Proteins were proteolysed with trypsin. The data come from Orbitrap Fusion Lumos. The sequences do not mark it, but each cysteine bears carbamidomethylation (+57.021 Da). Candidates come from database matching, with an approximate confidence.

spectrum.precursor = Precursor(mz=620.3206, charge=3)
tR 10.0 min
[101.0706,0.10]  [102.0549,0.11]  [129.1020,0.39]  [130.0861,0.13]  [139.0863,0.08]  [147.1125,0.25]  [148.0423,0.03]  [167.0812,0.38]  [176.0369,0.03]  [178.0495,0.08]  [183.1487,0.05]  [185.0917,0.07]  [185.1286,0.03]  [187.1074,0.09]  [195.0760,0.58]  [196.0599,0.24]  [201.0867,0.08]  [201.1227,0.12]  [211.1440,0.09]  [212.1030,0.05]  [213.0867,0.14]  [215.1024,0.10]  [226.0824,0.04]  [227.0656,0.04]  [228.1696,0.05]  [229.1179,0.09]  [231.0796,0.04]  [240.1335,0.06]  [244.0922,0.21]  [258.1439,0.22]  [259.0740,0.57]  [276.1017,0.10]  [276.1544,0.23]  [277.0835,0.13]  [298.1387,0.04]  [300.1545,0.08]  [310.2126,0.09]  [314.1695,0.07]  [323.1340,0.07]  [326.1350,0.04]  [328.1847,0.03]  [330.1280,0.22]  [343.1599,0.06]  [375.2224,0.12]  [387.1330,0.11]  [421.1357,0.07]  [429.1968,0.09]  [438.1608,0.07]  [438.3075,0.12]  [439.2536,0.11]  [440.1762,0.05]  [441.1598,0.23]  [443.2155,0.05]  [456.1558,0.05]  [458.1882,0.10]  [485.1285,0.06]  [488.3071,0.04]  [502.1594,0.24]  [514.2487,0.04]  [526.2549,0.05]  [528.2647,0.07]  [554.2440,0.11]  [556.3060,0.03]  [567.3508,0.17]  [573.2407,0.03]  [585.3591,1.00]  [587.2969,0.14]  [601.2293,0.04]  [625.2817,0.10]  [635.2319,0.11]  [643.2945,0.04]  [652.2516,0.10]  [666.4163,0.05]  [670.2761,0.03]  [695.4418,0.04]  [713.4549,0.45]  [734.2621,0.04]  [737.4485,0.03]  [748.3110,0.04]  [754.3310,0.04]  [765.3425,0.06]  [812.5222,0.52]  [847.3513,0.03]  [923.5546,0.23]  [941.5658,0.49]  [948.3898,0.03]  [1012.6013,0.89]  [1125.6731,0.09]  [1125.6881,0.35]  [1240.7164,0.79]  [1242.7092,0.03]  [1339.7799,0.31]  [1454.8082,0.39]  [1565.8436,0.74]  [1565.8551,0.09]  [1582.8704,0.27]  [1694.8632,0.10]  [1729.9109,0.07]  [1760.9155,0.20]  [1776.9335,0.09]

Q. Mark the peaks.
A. 101.07 is imm(Q), 102.05 is a1, 129.10 is y1-18, 130.09 is y1-17, 147.11 is y1, 183.15 is PL-28 internal, 185.13 is LA internal, 187.11 is DV-28 internal, 201.09 is AE internal, 201.12 is DL-28 internal, 211.14 is PL internal, 213.09 is b2-64, 215.10 is DV internal, 228.17 is VK internal, 229.12 is DL internal, 244.09 is QD internal, 258.14 is y2-18, 259.07 is b2-18, 276.10 is M(+15.99)Q internal, 276.15 is y2, 277.08 is b2, 300.15 is DLA internal, 310.21 is PLV internal, 314.17 is LAE internal, 328.18 is VDL internal, 330.13 is DVD internal, 343.16 is QDV internal, 375.22 is y3, 387.13 is b3-18, 429.20 is DLAE internal, 438.31 is VKPL internal, 439.25 is PLVE internal, 443.22 is DVDL internal, 458.19 is QDVD internal, 488.31 is y4, 502.16 is b4-18, 567.35 is y5-18, 585.36 is y5, 601.23 is b5-18, 695.44 is y6-18, 713.45 is y6, 734.26 is b6, 812.52 is y7, 847.35 is b7, 923.55 is y8-18, 941.57 is y8, 1012.60 is y9, 1125.69 is y10, 1240.72 is y11, 1339.78 is y12, 1454.81 is y13, 1565.84 is y14-17, 1582.87 is y14, 1729.91 is y15

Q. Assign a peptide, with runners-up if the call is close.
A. EM(+15.99)QDVDLAEVKPLVEK [0.99]

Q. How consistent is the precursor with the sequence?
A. Expected m/z 620.3204; deviation +0.3 ppm.

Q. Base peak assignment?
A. m/z 585.3591 is y5: the last 5 residues (PLVEK), charge 1+.

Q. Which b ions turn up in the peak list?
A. b2, b6 and b7.

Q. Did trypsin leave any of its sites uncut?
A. Zero missed sites.